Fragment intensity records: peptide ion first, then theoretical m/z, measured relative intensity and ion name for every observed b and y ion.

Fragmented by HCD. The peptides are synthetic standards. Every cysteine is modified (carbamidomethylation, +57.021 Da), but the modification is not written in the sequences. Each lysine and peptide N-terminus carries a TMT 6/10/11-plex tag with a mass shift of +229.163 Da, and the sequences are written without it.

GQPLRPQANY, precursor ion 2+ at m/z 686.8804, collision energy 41
  182.081(500) <y1>
  287.192(3100) <b1>
  296.124(300) <y2>
  391.248(1100) <b5^2>
  415.250(9999) <b2>
  503.803(700) <b7^2>
  512.303(800) <b3>
  539.322(200) <b8^2>
  592.273(1899) <y5>
  596.343(700) <b9^2>
  625.387(2800) <b4>
  748.374(500) <y6>
  781.488(200) <b5>
  861.458(500) <y7>
  878.541(200) <b6>
  958.510(3701) <y8>
  1086.569(400) <y9>

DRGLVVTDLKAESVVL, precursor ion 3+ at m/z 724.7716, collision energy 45
  132.102(1300) <y1>
  231.170(2600) <y2>
  251.153(1200) <b2^2>
  279.664(1100) <b3^2>
  336.206(900) <b4^2>
  345.197(1899) <b1>
  385.740(1999) <b5^2>
  435.274(1700) <b6^2>
  485.798(500) <b7^2>
  501.298(1100) <b2>
  543.311(9999) <b8^2>
  599.853(1400) <b9^2>
  671.404(1800) <b4>
  770.472(2099) <b5>
  778.482(2600) <b10^2>
  814.001(900) <b11^2>
  869.541(900) <b6>
  878.522(2199) <b12^2>
  922.038(500) <b13^2>
  970.588(400) <b7>
  1085.615(5400) <b8>
  1198.699(800) <b9>

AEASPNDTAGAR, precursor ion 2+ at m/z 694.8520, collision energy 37
  175.119(3899) <y1>
  301.207(2400) <b1>
  303.178(1100) <y3>
  374.215(800) <y4>
  430.250(3200) <b2>
  475.262(9999) <y5>
  501.287(2900) <b3>
  588.319(5000) <b4>
  799.415(900) <b6>
  801.385(2600) <y8>
  888.417(1800) <y9>
  914.442(5000) <b7>
  959.454(2700) <y10>
  1015.489(900) <b8>
  1086.526(1000) <b9>
  1088.497(1899) <y11>
  1143.548(500) <b10>
  1214.585(1200) <b11>

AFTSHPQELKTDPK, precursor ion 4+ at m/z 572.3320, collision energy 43
  301.207(2199) <b1>
  376.276(1300) <y1>
  387.211(200) <b5^2>
  448.276(1899) <b2>
  473.328(9999) <y2>
  499.766(100) <b7^2>
  505.305(500) <y9^3>
  523.834(300) <y5^2>
  549.323(2600) <b3>
  580.376(300) <y6^2>
  636.355(3100) <b4>
  644.897(400) <y7^2>
  689.403(300) <y4>
  708.927(200) <y8^2>
  757.453(200) <y9^2>
  773.414(500) <b5>
  799.459(100) <b10^2>

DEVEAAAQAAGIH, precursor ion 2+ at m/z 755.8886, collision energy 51
  156.077(9999) <y1>
  269.161(300) <y2>
  326.182(200) <y3>
  345.197(2400) <b1>
  474.240(3899) <b2>
  573.308(1999) <b3>
  702.351(3999) <b4>
  773.388(2700) <b5>
  844.425(1400) <b6>
  915.462(400) <b7>
  1043.521(100) <b8>

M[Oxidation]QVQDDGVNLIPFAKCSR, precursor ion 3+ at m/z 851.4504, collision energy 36
  175.119(400) <y1>
  262.151(100) <y2>
  377.206(300) <b1>
  422.182(200) <y3>
  499.276(100) <y6^2>
  505.264(500) <b2>
  547.803(3300) <y7^2>
  604.333(1500) <b3>
  660.887(200) <y9^2>
  717.908(300) <y10^2>
  732.391(700) <b4>
  779.440(300) <y4>
  795.953(1000) <y12^2>
  847.418(400) <b5>
  853.466(500) <y13^2>
  910.980(100) <y14^2>
  962.445(600) <b6>
  975.009(200) <y15^2>
  997.545(400) <y6>
  1019.467(1800) <b7>
  1024.543(200) <y16^2>
  1088.573(100) <y17^2>
  1094.598(9999) <y7>
  1118.535(500) <b8>
  1207.682(1000) <y8>
  1232.578(800) <b9>
  1320.766(300) <y9>
  1345.662(300) <b10>
  1434.809(500) <y10>
  1590.899(100) <y12>

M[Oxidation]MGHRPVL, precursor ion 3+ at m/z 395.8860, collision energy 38
  132.102(9999) <y1>
  231.170(1999) <y2>
  311.195(3401) <y5^2>
  328.223(1800) <y3>
  339.706(1400) <y6^2>
  351.667(1100) <b4^2>
  377.206(2199) <b1>
  429.717(4299) <b5^2>
  478.244(1899) <b6^2>
  484.324(9999) <y4>
  508.246(1600) <b2>
  565.268(1800) <b3>
  621.383(4599) <y5>
  678.405(2700) <y6>
  702.326(900) <b4>

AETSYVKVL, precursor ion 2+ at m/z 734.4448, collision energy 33
  231.170(200) <y2>
  301.207(2199) <b1>
  430.250(3100) <b2>
  531.298(1100) <b3>
  588.428(2099) <y3>
  618.330(1200) <b4>
  619.363(8900) <b7^2>
  668.897(9999) <b8^2>
  687.497(1200) <y4>
  781.393(1999) <b5>
  850.560(800) <y5>
  880.461(1999) <b6>
  937.592(1200) <y6>
  1038.640(1500) <y7>
  1167.682(1300) <y8>

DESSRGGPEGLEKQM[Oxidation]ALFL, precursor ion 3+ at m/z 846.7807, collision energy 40
  132.102(800) <y1>
  279.170(3899) <y2>
  345.197(9999) <b1>
  402.706(2600) <b5^2>
  431.217(700) <b6^2>
  459.728(800) <b7^2>
  474.240(4699) <b2>
  508.254(1000) <b8^2>
  561.272(2099) <b3>
  572.775(4599) <b9^2>
  601.286(1800) <b10^2>
  610.327(200) <y5>
  648.304(1700) <b4>
  657.828(1300) <b11^2>
  722.349(3899) <b12^2>
  804.405(700) <b5>
  900.978(1000) <b13^2>
  918.448(600) <b7>
  965.008(1600) <b14^2>
  1144.543(900) <b9>
  1201.565(400) <b10>
  1443.691(1100) <b12>

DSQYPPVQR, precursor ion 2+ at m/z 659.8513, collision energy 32
  175.119(3999) <y1>
  303.178(400) <y2>
  345.197(3000) <b1>
  432.229(1000) <b2>
  499.299(500) <y4>
  560.288(5400) <b3>
  596.352(5000) <y5>
  723.351(9999) <b4>
  759.415(1600) <y6>
  820.404(900) <b5>
  887.473(700) <y7>
  917.457(200) <b6>
  974.505(4599) <y8>
  1016.525(1800) <b7>
  1144.584(1600) <b8>